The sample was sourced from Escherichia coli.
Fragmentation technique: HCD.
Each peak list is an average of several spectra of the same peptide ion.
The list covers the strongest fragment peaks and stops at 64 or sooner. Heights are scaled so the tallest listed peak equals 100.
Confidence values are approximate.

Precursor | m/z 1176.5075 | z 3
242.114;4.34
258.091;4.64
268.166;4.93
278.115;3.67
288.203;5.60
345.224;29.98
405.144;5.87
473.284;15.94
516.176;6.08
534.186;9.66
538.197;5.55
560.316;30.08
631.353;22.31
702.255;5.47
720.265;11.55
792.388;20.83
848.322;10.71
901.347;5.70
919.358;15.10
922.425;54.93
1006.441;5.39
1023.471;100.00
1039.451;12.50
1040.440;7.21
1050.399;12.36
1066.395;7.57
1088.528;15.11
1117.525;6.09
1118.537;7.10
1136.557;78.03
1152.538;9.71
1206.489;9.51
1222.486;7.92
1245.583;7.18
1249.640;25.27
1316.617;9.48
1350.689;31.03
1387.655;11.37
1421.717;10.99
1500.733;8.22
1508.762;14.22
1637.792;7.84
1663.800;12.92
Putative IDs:
1. GSMEEWQAMGVM[Oxidation]NYEMESATLLTMC[Carbamidomethyl]ASQGLR | 40%
2. GSMEEWQAMGVMNYEM[Oxidation]ESATLLTMC[Carbamidomethyl]ASQGLR | 35%
3. GSMEEWQAM[Oxidation]GVMNYEMESATLLTMC[Carbamidomethyl]ASQGLR | 20%
Localization is not certain.
Protein match: Uridine phosphorylase (udp, P12758) | Organism: Escherichia coli
Fragment assignments, taking the likeliest candidate:
| m/z | ion |
|---|---|
| 258.091 | b3-H2O |
| 278.115 | int(NY) |
| 288.203 | y2 |
| 345.224 | y3 |
| 405.144 | b4 |
| 473.284 | y4 |
| 516.176 | b5-H2O |
| 534.186 | b5 |
| 538.197 | int(NYEM) |
| 560.316 | y5 |
| 631.353 | y6 |
| 702.255 | b6-H2O |
| 720.265 | b6 |
| 848.322 | b7 |
| 901.347 | b8-H2O |
| 919.358 | b8 |
| 922.425 | y8 |
| 1006.441 | y9-NH3 |
| 1023.471 | y9 |
| 1050.399 | b9 |
| 1118.537 | y10-H2O |
| 1136.557 | y10 |
| 1206.489 | b11 |
| 1249.640 | y11 |
| 1350.689 | y12 |
| 1421.717 | y13 |
| 1508.762 | y14 |
| 1637.792 | y15 |